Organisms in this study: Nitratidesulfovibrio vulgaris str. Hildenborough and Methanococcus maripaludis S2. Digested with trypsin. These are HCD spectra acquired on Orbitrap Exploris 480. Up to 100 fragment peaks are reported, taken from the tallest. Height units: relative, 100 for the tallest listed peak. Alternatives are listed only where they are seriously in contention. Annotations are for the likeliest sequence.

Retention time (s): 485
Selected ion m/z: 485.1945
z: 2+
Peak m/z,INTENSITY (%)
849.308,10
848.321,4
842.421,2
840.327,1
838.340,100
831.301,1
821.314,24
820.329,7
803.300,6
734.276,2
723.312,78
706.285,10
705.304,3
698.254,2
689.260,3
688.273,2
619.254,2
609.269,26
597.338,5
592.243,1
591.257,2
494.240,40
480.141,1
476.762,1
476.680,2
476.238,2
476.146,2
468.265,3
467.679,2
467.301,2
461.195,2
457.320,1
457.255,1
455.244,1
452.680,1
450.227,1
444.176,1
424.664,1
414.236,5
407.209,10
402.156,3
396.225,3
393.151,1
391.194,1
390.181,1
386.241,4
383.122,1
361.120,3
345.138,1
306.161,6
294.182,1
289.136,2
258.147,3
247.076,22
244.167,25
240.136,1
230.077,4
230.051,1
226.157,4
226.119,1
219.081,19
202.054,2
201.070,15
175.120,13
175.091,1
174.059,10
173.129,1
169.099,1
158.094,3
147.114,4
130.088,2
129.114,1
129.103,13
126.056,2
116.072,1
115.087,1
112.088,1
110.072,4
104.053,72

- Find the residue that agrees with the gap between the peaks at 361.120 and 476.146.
  The interval measures 115.026 and matches aspartate (D), residue mass 115.027.

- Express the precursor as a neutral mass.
  968.374 Da, obtained as 2 × (m/z − 1.00728).

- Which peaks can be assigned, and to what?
  175.120 [y_1] | 306.161 [y_2] | 407.209 [y_3] | 494.240 [y_4] | 609.269 [y_5] | 723.312 [y_6] | 838.340 [y_7] | 247.076 [b_2] | 361.120 [b_3] | 476.146 [b_4] | 158.094 [y_1-NH3] | 289.136 [y_2-NH3] | 390.181 [y_3-NH3] | 591.257 [y_5-H2O] | 592.243 [y_5-NH3] | 705.304 [y_6-H2O] | 706.285 [y_6-NH3] | 820.329 [y_7-H2O] | 821.314 [y_7-NH3] | 219.081 [a_2] | 476.680 [prec-NH3++] | 230.077 [int DN] | 104.053 [imm M] | 112.088 [imm R-NH3] | 129.114 [imm R]

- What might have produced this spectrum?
  - MDNDSTMR (0.99)

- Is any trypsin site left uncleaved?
  None were missed.

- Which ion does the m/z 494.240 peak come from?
  The m/z 494.240 peak is y_4, meaning the last 4 residues (STMR), charge 1+.

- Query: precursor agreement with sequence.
  Error +5.4 ppm vs. calculated m/z 485.1919.